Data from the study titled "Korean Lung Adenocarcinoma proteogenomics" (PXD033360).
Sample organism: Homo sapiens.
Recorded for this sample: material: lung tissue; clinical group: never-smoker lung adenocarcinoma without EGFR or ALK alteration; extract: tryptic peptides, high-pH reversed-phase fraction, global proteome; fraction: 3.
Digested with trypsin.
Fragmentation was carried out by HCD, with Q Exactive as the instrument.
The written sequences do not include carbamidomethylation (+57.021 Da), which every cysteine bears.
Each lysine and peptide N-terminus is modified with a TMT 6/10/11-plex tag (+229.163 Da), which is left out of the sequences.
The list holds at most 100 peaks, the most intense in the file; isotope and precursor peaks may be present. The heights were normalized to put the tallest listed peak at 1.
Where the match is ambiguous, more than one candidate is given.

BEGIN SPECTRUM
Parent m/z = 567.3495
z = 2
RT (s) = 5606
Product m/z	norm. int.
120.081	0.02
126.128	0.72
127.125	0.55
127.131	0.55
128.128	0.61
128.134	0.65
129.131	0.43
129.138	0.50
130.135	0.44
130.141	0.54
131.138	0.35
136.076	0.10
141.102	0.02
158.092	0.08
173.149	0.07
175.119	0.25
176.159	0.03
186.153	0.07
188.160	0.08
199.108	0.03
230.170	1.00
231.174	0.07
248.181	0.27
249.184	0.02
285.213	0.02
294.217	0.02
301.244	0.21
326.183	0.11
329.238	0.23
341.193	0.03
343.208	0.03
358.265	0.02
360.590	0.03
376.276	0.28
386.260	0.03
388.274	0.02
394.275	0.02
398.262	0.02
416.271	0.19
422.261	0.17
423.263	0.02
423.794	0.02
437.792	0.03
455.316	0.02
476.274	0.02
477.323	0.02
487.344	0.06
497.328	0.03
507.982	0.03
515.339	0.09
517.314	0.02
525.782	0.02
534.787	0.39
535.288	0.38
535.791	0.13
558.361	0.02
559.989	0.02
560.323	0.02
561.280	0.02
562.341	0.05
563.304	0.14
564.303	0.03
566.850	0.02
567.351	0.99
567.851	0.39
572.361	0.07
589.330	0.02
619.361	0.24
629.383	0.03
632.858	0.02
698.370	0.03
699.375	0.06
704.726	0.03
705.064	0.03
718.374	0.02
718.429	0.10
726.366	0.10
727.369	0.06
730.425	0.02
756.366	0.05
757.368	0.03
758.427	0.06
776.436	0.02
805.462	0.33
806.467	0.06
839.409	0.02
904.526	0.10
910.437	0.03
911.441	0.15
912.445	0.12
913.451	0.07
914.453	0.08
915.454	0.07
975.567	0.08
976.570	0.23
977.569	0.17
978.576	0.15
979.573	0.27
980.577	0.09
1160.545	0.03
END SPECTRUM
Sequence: VSVGGEK
P(correct): 99%
Share of listed intensity explained: 66%
Protein: Complement factor B (CFB, P00751)
Protein positions: 539-545
Protein's organism: Homo sapiens
Precursor neutral mass: 1132.684 Da
Order not fixed by the main ion series: none
Ion assignments: 230.170 [intact tag] | 567.351 [precursor++] | 126.128 [reporter] | 128.134 [reporter] | 128.128 [reporter] | 127.125 [reporter] | 127.131 [reporter] | 130.141 [reporter] | 129.138 [reporter] | 130.135 [reporter] | 129.131 [reporter] | 567.851 [precursor++ 13C] | 131.138 [reporter] | 805.462 [y6] | 376.276 [y1] | 619.361 [y4] | 329.238 [b1] | 301.244 [a1] | 416.271 [b2] | 718.429 [y5] | 515.339 [b3] | 572.361 [b4] | 231.174 [intact tag 13C] | 806.467 [y6 13C] | 758.427 [b6] | 487.344 [a3] | 562.341 [y3] | 497.328 [b3-H2O] | 629.383 [b5] | 358.265 [y1-H2O] | 730.425 [a6] | 398.262 [b2-H2O] | 388.274 [a2]